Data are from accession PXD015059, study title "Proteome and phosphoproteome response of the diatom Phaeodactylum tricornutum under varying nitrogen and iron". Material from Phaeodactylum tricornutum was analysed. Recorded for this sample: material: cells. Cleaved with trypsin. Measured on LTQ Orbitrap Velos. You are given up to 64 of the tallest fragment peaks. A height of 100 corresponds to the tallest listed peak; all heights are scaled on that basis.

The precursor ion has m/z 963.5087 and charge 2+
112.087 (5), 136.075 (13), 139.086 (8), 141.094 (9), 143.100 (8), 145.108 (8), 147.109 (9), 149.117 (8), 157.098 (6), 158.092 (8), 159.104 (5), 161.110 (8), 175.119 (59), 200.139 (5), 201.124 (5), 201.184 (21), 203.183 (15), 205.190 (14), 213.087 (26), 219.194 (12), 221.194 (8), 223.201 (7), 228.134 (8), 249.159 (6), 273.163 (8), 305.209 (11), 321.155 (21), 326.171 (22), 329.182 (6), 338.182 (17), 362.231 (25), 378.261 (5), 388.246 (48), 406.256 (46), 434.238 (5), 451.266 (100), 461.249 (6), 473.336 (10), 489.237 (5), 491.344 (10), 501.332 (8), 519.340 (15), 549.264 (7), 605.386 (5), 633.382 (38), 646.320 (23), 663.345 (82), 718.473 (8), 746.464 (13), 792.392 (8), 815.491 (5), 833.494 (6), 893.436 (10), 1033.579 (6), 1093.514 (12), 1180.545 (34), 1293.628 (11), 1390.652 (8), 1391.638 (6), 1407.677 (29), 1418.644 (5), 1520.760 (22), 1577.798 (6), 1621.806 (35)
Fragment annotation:
175.119,y1
338.182,y2
451.266,y3
663.345,y5
792.392,y6
893.436,y7
1093.514,y9
1180.545,y10
1293.628,y11
1407.677,y12
1520.760,y13
406.256,b1
519.340,b2
633.382,b3
746.464,b4
833.494,b5
1033.579,b7
158.092,y1-NH3
321.155,y2-NH3
434.238,y3-NH3
549.264,y4-NH3
646.320,y5-NH3
1390.652,y12-NH3
501.332,b2-H2O
815.491,b5-H2O
378.261,a1
491.344,a2
605.386,a3
718.473,a4
200.139,internal IN-CO
201.124,internal LS
213.087,internal PD
228.134,internal IN
326.171,internal PDI
489.237,internal PDIY
112.087,imm(R-NH3)
136.075,imm(Y)
Peptide call: (+304.21)-TINLSEATEPDIYR
ID confidence: secure, 99%
Modifications: an iTRAQ 8-plex tag on the N-terminus; Formula: C77[13C]7H136N21[15N]O29; Precursor mass error: -1.1 ppm; Share of listed intensity explained: 69%; Source protein: phosphoenolpyruvate carboxykinase (ATP) (ptpepck, F1SXA3); Taxon: Phaeodactylum tricornutum